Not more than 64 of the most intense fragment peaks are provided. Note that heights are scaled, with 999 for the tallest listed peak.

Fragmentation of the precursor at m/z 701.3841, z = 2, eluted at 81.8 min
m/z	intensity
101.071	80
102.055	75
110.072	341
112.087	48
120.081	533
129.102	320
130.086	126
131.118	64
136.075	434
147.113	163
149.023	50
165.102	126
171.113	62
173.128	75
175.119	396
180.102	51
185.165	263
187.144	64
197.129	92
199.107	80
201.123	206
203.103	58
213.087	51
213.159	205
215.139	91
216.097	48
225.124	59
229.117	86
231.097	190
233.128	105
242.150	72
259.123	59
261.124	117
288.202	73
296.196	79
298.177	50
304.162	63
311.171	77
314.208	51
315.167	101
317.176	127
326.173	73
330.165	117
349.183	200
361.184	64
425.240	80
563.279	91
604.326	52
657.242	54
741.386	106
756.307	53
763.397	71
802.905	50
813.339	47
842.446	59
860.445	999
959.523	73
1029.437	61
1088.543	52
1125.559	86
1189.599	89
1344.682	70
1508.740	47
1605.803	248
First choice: VLTEVPTVVDSSR
Estimated probability: 99%
PTMs: none; Calculated mass: 1400.7511 Da; Error: +1.8 ppm; Backbone bonds with an ion: 8 of 12
Fragment matches: 860.445: y8, 175.119: y1, 185.165: a2, 213.159: b2, 349.183: y3, 330.165: TEV internal, 563.279: y5, 1189.599: y11, 425.240: b4-H2O, 296.196: b3-H2O, 102.055: E immonium, 959.523: y9, 326.173: EVP internal, 763.397: y7, 842.446: y8-H2O, 1088.543: y10, 314.208: b3, 298.177: VPT internal, 112.087: R-NH3 immonium

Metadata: The sample comes from Schistosoma mansoni. Digestion: trypsin.